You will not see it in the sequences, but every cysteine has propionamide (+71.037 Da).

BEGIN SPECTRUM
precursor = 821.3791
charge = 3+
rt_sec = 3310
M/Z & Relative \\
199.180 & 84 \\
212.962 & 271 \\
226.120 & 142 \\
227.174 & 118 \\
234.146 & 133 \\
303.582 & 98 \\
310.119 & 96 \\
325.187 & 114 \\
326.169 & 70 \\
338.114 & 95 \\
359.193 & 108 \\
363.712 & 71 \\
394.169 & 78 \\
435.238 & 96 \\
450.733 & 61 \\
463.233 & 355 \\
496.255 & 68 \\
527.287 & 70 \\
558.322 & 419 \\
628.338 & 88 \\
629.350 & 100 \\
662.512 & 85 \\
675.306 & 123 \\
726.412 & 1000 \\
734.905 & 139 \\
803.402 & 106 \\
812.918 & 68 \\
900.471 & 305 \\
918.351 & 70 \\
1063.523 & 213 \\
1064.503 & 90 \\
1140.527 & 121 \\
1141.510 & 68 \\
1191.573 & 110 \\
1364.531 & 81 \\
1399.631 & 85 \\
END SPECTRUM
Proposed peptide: LLEGDEGPNTGGMGAYCPAPQVSK
Conf.: 90%
Chemical formula: C104H164N28O37S2; Calculated monoisotopic mass: 2461.1254 Da; Mass error: -4.0 ppm; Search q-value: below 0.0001; Species: Bos taurus
Peak assignments: a2+ (199.180), int. PQ (226.120), b2+ (227.174), y2+ (234.146), int. YC-CO (310.119), int. PQV (325.187), int. YC (338.114), y7++ (363.712), y8++ (450.733), y5+ (558.322), y6+ (629.350), y7+ (726.412), y8+ (900.471), y9+ (1063.523), b12+ (1140.527), y11+ (1191.573), b15+ (1399.631)

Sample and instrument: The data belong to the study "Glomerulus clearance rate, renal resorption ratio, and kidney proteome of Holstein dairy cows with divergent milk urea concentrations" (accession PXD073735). This sample is of Bos taurus origin. Sample conditions: strain: German Holstein; material: kidney cortex and medulla; medium: total mixed ration, 15% crude protein. Proteins were subjected to digestion with trypsin. Recorded on Q Exactive HF.